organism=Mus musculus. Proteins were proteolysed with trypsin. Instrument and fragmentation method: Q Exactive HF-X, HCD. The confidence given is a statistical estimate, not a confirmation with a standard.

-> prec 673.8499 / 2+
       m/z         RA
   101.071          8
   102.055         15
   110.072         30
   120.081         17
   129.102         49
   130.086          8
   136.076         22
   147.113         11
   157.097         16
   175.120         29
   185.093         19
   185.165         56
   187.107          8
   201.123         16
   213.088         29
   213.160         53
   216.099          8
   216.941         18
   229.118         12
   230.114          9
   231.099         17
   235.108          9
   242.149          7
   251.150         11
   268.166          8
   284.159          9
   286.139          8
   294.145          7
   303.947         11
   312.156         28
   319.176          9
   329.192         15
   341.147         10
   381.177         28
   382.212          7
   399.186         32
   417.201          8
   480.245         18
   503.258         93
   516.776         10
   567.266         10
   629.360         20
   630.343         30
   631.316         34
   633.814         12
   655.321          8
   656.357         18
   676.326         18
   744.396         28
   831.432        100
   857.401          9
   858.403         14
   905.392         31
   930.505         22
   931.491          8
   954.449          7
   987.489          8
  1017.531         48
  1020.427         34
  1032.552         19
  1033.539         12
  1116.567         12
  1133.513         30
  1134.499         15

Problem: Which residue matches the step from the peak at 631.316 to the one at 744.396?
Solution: Gap: 113.080 | Match: leucine or isoleucine (L/I) | Residue mass: 113.084

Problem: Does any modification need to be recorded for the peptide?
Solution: The answer is no.

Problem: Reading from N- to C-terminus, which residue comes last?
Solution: That is arginine (R).

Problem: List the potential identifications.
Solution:
* ETVSVSLQPGSSR, probability 99%

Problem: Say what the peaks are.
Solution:
  175.120 y1
  503.258 y5
  631.316 y6
  744.396 y7
  831.432 y8
  930.505 y9
  1017.531 y10
  231.099 b2
  417.201 b4
  213.088 b2-H2O
  312.156 b3-H2O
  399.186 b4-H2O
  102.055 a1
  101.071 imm Q

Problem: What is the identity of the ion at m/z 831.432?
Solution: Peak m/z 831.432 -> y8: the last 8 residues (SLQPGSSR), charge 1+.